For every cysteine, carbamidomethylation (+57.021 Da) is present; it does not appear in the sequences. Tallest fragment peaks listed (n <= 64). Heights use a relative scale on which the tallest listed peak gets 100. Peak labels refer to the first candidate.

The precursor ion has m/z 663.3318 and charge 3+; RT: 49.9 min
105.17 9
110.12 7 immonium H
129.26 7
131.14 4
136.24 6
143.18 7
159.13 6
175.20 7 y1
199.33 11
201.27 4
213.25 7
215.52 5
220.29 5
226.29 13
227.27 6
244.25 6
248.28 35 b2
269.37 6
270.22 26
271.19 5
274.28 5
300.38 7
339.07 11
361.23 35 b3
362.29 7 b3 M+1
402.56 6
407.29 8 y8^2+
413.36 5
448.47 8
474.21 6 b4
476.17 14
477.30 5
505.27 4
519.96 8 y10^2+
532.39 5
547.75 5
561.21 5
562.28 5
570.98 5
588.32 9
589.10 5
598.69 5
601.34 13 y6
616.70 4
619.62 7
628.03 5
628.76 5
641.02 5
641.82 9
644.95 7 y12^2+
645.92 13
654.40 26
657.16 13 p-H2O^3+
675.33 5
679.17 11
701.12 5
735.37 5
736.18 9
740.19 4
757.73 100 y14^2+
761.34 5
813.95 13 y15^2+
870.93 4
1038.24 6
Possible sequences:
1. SCLLPQLHPQPDSGPQGR with an M+1 precursor	85%
2. SCLLPQ[+0.9840]LHPQPDSGPQGR	5%
The 1 Da shift has two readings: isotope or deamidation.
Modified residues: only the fixed ones | Monoisotopic mass: 1985.9741 Da | Share of listed intensity explained: 41% | Cleavages seen: 8 of 17 | Protein's organism: Mus musculus

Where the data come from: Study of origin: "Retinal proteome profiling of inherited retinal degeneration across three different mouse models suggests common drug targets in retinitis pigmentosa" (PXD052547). The sample material stems from Mus musculus. The study profiles the retinal proteome of three inherited retinal degeneration mouse models (rd10, RhoP23H/WT and Rpe65 knockout) against age- and sex-matched wild-type mice to find shared disease pathways and drug targets in retinitis pigmentosa. Cohorts were raised at two institutions and measured in three facilities with data-dependent or data-independent acquisition. The runs here are P23H heterozygous retinas from one data-dependent acquisition cohort. Sample conditions: material: retina; genotype: RhoP23H/WT heterozygous; health: retinitis pigmentosa model (autosomal dominant). The digesting enzyme was trypsin. Recorded with HCD fragmentation (instrument: Orbitrap Fusion Lumos). Expect fragment mass errors of up to 0.5 m/z.